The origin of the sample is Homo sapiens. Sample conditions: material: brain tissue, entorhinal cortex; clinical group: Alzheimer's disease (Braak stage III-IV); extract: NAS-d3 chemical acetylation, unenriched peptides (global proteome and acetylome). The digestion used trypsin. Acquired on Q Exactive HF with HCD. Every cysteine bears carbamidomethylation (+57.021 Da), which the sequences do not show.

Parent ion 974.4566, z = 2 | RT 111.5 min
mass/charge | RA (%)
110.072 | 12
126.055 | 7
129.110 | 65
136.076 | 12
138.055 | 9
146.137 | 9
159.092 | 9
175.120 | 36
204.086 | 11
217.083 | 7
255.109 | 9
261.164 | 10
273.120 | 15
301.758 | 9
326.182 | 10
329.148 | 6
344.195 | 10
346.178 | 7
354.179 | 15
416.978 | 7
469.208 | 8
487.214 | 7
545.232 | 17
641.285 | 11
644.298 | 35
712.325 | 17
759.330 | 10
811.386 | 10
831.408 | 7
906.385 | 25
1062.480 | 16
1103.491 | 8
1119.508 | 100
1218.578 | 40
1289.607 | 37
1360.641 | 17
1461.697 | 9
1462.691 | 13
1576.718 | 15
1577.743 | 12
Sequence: GTGGVDTAAVGGVFDVSN[Ammonia-loss]ADR, probability 70% or something else, probability 30%
Ions assigned: 175.120 -> y1, 545.232 -> y5, 644.298 -> y6, 759.330 -> y7, 906.385 -> y8, 1062.480 -> y10, 1119.508 -> y11, 1218.578 -> y12, 1289.607 -> y13, 1360.641 -> y14, 1461.697 -> y15, 1576.718 -> y16, 273.120 -> b4, 487.214 -> b6, 255.109 -> b4-H2O, 354.179 -> b5-H2O, 469.208 -> b6-H2O, 641.285 -> b8-H2O, 712.325 -> b9-H2O, 811.386 -> b10-H2O, 217.083 -> int. DT, 329.148 -> int. GGVD, 1462.691 -> y15 13C